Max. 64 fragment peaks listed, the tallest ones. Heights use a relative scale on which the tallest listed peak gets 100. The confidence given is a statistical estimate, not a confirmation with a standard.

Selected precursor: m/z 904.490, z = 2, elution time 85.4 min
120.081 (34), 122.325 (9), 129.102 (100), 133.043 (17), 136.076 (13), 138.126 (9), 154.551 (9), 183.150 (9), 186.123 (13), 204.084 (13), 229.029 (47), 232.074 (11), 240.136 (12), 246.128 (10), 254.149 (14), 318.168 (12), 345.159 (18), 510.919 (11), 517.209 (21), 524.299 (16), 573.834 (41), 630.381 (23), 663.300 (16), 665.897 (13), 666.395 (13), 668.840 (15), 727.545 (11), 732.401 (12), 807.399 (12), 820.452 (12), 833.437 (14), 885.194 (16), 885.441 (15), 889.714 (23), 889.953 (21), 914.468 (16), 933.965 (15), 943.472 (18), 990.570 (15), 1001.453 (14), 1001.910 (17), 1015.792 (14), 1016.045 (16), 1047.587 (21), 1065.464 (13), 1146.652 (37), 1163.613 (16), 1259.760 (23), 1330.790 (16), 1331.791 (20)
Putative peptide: KVAHALAEGLGVIAC[Carbamidomethyl]IGE (prob. 90%)
Mods: carbamidomethylation on C15; Molecular formula: C79H134N22O24S; Matched intensity: 32%; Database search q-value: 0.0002; From protein: Triosephosphate isomerase (TPI1, P60174); Residues: 113-130; Taxon: Homo sapiens
Peak assignments:
120.081 34 ?
122.325 9 ?
129.102 100 ?
133.043 17 immonium C(cam)
136.076 13 ?
138.126 9 ?
154.551 9 ?
183.150 9 ?
186.123 13 ?
204.084 13 ?
229.029 47 ?
232.074 11 ?
240.136 12 ?
246.128 10 ?
254.149 14 ?
318.168 12 y3
345.159 18 IAC[Carbamidomethyl] internal
510.919 11 ?
517.209 21 ?
524.299 16 b11++
573.834 41 b12++
630.381 23 b13++
663.300 16 ?
665.897 13 b14++
666.395 13 b14++ isotope
668.840 15 ?
727.545 11 ?
732.401 12 ?
807.399 12 ?
820.452 12 b8
833.437 14 ?
885.194 16 ?
885.441 15 ?
889.714 23 ?
889.953 21 ?
914.468 16 ?
933.965 15 ?
943.472 18 ?
990.570 15 b10
1001.453 14 ?
1001.910 17 ?
1015.792 14 ?
1016.045 16 ?
1047.587 21 b11
1065.464 13 ?
1146.652 37 b12
1163.613 16 ?
1259.760 23 b13
1330.790 16 b14
1331.791 20 b14 isotope

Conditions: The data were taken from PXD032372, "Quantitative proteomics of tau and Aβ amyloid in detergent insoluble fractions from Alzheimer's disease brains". The sample comes from Homo sapiens. The sample: material: frontal cortex; clinical group: Alzheimer's disease. Protein cleavage by Lys-N. Fragmentation was carried out by HCD, with Orbitrap Eclipse as the instrument.